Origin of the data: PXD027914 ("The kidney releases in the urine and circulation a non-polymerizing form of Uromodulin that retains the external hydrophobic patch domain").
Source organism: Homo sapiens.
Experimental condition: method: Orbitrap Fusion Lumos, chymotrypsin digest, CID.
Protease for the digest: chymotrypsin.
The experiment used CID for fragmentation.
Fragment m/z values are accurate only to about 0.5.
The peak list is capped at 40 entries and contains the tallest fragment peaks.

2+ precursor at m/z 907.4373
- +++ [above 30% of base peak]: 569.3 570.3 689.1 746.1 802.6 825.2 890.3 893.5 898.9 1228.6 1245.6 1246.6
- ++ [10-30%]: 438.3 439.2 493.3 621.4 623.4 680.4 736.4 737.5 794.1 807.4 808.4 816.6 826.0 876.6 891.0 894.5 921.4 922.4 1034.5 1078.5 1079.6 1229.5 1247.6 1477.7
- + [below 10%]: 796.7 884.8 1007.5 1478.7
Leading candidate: (pyro)-QVLNMPNLNADQRNGF
Estimated probability: 99%
PTMs: cyclisation to pyroglutamate on the N-terminus; Monoisotopic mass: 1812.8577 Da; Error: +1.3 ppm; Explained intensity: 81%; Bond coverage: 13 of 15; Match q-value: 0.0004; From protein: Immunoglobulin G-binding protein A (spa, P38507); Residues: 49-64; Species: Staphylococcus aureus; Order not fixed by the main ion series: Q1-V2, P6-N7
Annotated peaks:
m/z 438.3: b4
m/z 439.2: b4 isotope
m/z 493.3: y4
m/z 569.3: b5
m/z 570.3: b5 isotope
m/z 621.4: y5
m/z 623.4: y11²⁺
m/z 689.1: y12²⁺
m/z 736.4: y6
m/z 746.1: y13²⁺
m/z 796.7: b14²⁺
m/z 802.6: y14²⁺
m/z 807.4: y7
m/z 808.4: y7 isotope
m/z 825.2: b15²⁺
m/z 893.5: b8
m/z 894.5: b8 isotope
m/z 921.4: y8
m/z 922.4: y8 isotope
m/z 1007.5: b9
m/z 1034.5: y9
m/z 1078.5: b10
m/z 1079.6: b10 isotope
m/z 1228.6: y11-NH3
m/z 1229.5: y11-NH3 isotope
m/z 1245.6: y11
m/z 1246.6: y11 isotope
m/z 1477.7: b13
m/z 1478.7: b13 isotope